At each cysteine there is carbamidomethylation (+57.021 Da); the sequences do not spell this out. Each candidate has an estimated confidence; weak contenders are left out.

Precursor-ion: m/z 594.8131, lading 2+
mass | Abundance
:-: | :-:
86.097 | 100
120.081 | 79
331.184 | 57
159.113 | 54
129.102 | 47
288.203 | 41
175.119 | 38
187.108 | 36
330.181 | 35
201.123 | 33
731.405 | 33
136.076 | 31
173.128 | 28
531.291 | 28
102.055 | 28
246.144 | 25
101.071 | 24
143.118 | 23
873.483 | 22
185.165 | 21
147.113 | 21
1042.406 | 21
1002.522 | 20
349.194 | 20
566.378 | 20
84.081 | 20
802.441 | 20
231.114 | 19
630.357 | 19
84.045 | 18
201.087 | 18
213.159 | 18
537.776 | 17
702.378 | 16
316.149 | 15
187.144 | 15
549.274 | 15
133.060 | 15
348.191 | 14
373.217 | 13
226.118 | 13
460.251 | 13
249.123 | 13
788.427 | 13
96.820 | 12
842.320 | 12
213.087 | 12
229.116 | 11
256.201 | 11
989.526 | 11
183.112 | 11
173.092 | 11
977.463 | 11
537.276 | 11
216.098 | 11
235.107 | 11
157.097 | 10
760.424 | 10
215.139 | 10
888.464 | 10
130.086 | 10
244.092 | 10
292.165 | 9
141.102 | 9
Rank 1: SVEAATVAGDIR
Assignment confidence: near certain, 99%
Chemical formula: C49H85N15O19
Precursor error: -2.5 ppm
Intensity explained: 35%
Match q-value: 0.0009
Cleavage: one end was not made by the enzyme
Peak labels: {"84.045": "imm. E-H2O", "86.097": "imm. L/I", "102.055": "imm. E", "159.113": "a2", "175.119": "y1", "187.108": "b2", "244.092": "int AGD", "288.203": "y2", "316.149": "b3", "460.251": "y4", "531.291": "y5", "630.357": "y6", "731.405": "y7", "802.441": "y8", "873.483": "y9", "1002.522": "y10"}

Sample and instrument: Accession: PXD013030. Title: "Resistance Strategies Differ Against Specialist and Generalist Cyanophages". Recorded for this sample: organism: Synechococcus; treatment: cyanophage infection. Digestion was done with trypsin. Tandem mass spectra were obtained on Q Exactive by means of HCD fragmentation.